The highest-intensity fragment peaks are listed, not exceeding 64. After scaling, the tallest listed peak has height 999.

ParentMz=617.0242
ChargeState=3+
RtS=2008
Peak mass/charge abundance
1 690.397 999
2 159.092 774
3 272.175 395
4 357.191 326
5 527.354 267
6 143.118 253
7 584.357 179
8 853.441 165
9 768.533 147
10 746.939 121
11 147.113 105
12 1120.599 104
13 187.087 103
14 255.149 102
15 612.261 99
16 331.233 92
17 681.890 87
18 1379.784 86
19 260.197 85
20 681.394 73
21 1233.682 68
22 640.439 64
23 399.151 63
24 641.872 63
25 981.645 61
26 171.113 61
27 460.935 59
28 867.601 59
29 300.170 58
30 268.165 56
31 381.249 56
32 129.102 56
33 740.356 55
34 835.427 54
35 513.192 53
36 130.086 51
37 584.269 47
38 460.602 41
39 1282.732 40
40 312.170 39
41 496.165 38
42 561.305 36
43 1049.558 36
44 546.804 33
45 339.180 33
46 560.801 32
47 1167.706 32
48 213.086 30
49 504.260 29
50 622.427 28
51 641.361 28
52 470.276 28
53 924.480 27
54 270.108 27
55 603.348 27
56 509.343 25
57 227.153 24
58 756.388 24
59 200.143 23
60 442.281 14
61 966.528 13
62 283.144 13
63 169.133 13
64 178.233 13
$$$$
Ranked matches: {"GIWIPDGENVKIPVAIK": "99%"}
Modifications: none
Molecular formula: C87H141N21O23
Calculated mass: 1848.0509 Da
Error: -0.1 ppm
Explained intensity: 79%
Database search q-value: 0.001
Protein match: Receptor tyrosine-protein kinase erbB-2 (ERBB2, P04626)
Protein's organism: Homo sapiens
Measured neutral mass: 1848.051 Da
Residues whose order the peaks leave open: G1-I2, G7-E8, P13-V14
Fragment ions: 147.113 is y1 | 260.197 is y2 | 331.233 is y3 | 527.354 is y5 | 640.439 is y6 | 768.533 is y7 | 867.601 is y8 | 981.645 is y9 | 1167.706 is y11 | 584.357 is y11²⁺ | 1282.732 is y12 | 641.872 is y12²⁺ | 1379.784 is y13 | 690.397 is y13²⁺ | 746.939 is y14²⁺ | 171.113 is b2 | 357.191 is b3 | 470.276 is b4 | 129.102 is y1-H2O | 130.086 is y1-NH3 | 681.394 is y13-H2O²⁺ | 681.890 is y13-NH3²⁺ | 339.180 is b3-H2O | 143.118 is a2 | 442.281 is a4 | 213.086 is internal PD | 268.165 is internal PVA | 270.108 is internal PDG | 272.175 is internal IW-CO | 300.170 is internal IW | 381.249 is internal IPVA | 399.151 is internal PDGE | 513.192 is internal PDGEN | 612.261 is internal PDGENV | 159.092 is Imm-W

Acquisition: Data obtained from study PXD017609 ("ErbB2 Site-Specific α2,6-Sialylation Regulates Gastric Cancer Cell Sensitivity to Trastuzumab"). The biological material was derived from Homo sapiens. The sample: material: ErbB2 immunoprecipitate, gel band. Digested with trypsin. These are HCD spectra acquired on Orbitrap Fusion.